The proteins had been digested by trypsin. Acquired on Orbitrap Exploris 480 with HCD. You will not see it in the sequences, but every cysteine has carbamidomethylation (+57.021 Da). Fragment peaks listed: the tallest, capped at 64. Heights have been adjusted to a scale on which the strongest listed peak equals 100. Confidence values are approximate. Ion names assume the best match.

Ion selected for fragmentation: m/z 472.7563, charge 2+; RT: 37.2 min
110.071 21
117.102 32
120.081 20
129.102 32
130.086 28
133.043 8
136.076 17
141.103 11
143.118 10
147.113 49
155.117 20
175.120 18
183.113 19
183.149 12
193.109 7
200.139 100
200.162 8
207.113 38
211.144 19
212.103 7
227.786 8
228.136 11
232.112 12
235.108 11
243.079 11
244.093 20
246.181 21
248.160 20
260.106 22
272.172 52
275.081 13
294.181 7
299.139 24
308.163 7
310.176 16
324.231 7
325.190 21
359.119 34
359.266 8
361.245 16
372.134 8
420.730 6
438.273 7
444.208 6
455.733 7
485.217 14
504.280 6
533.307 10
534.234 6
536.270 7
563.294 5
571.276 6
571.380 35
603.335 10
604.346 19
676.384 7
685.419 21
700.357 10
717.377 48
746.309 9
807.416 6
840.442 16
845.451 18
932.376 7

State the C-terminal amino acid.
Lysine (K).

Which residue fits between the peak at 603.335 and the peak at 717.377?
The two peaks differ by 114.042; this matches asparagine (N), residue mass 114.043.

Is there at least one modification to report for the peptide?
Negative.

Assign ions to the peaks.
147.113  y1 +K
246.181  y2 +V
359.266  y3 +I
603.335  y5 +ED
717.377  y6 +N
228.136  b2 +NI
129.102  y1-H2O
130.086  y1-NH3
700.357  y6-NH3
200.139  a2
359.119  NED internal

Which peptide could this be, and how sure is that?
NINEDIVK - highly likely

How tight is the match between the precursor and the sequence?
m/z calculated: 472.7560. Resulting error: +0.6 ppm.

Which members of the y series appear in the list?
y1, y2, y3, y5 and y6.

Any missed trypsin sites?
There are none.

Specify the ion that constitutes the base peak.
mz=200.139; ion=a2; description=the first 2 residues (NI), charge 1+, minus CO